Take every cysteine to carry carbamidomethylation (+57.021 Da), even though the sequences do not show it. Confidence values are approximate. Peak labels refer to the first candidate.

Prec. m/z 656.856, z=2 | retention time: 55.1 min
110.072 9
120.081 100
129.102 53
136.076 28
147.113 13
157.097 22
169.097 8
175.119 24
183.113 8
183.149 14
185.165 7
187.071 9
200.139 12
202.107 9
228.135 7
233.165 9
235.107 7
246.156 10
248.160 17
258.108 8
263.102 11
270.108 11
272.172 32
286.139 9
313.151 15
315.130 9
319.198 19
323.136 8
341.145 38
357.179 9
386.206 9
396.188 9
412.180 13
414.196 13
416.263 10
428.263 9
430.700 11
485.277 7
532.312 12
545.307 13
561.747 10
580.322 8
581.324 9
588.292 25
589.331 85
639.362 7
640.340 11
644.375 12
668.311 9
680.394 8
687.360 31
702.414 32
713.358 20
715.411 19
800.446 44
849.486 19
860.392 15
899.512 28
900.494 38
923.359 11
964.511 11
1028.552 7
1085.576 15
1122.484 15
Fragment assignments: 175.119 [y1]; 272.172 [y2]; 428.263 [y4]; 588.292 [y5]; 687.360 [y6]; 800.446 [y7]; 899.512 [y8]; 1028.552 [y9]; 1085.576 [y10]; 157.097 [b2]; 228.135 [b3]; 414.196 [b5]; 396.188 [b5-H2O]; 129.102 [a2]; 200.139 [a3]; 386.206 [a5]; 258.108 [int. AGE]; 286.139 [int. GEV]; 315.130 [int. GAGE]; 357.179 [int. AGEV]
Interpretation: VGAGEVLVCGVPR
ID confidence: 99%
Close rivals: none close
Modifications: only the fixed ones
Chemical formula: C56H97N17O17S
Calculated monoisotopic mass: 1311.6969 Da
Intensity explained: 33%
Protein: Calcium/calmodulin-dependent protein kinase IV (PK, D8LEH8)
Species: Ectocarpus siliculosus
Looks chimeric with: KAPASSGGGM[Oxidation]FDFLGGGVATK, charge 3, m/z 657.66; its peaks: 147.113 [y1]; 248.160 [y2]; 319.198 [y3]; 532.312 [y6]; 589.331 [y7]; 702.414 [y8]; 713.358 [b9]; 849.486 [y9]; 860.392 [b10]; 964.511 [y10]; 1122.484 [b12]

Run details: Taxonomy: Ectocarpus siliculosus. Recorded for this sample: strain: Ec32; material: histones from isolated nuclei; extract: acid-extracted histones, SDS-PAGE gel band, protease digest. The protease used was trypsin. Measured on Q Exactive HF-X (HCD).